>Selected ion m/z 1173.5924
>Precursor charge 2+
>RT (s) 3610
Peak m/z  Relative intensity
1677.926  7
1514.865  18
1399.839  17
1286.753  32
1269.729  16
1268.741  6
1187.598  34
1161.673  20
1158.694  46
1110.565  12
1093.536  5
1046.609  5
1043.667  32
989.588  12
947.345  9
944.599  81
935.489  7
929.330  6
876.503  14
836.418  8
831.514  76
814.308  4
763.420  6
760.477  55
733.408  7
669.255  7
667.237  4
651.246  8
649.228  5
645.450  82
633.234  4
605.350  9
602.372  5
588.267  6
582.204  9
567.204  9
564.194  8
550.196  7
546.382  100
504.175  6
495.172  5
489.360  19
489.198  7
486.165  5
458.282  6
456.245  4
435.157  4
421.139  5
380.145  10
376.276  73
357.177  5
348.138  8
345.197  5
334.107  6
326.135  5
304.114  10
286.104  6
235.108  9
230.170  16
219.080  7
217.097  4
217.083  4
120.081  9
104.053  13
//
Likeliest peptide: FSMSDTYDLQDVLADVGIK[TMT6plex] (very high)
Modifications: a TMT 6/10/11-plex tag on K19; Elemental formula: C101[13C]4H165N22[15N]O35S; Precursor mass error: +1.7 ppm; Bonds covered: 14 of 18; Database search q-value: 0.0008; Precursor neutral mass: 2345.170 Da; Order not shown by the fragments: F1-S2, M3-T6
Labelled peaks: [(546.382, "y3"), (645.450, "y4"), (944.599, "y7"), (831.514, "y6"), (376.276, "y1"), (760.477, "y5"), (1158.694, "y9"), (1043.667, "y8"), (1286.753, "y10"), (489.360, "y2"), (1514.865, "y12"), (1399.839, "y11"), (230.170, "cleaved tag"), (1269.729, "y10-NH3"), (104.053, "immonium M"), (380.145, "int(DTY)"), (304.114, "int(SDT)"), (947.345, "b8"), (235.108, "b2"), (120.081, "immonium F"), (651.246, "b6-H2O"), (348.138, "b3-H2O"), (669.255, "b6"), (1677.926, "y13"), (550.196, "b5-H2O"), (219.080, "int(SM)"), (1268.741, "y10-H2O"), (334.107, "int(MSD)"), (929.330, "b8-H2O"), (286.104, "int(SDT-H2O)"), (421.139, "int(SMSD)"), (357.177, "int(DLQ)"), (495.172, "int(DTYD)"), (217.097, "b2-H2O"), (217.083, "int(DT)"), (456.245, "int(LQDV)"), (814.308, "b7-H2O"), (435.157, "int(MSDT)")]

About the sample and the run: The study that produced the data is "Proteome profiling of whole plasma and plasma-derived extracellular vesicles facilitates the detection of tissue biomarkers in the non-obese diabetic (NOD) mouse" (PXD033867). The sample was taken from Mus musculus. Plasma depleted of albumin, transferrin and IgG, TMT 10-plex labelled, peptides fractionated by HiRIEF (IPG 3-10), then LC-MS/MS on Q Exactive HF. Recorded for this sample: strain: NOD; fraction: HiRIEF fraction 01. Proteins were subjected to digestion with trypsin. Peptides were fragmented with HCD and the spectra were recorded on Q Exactive HF.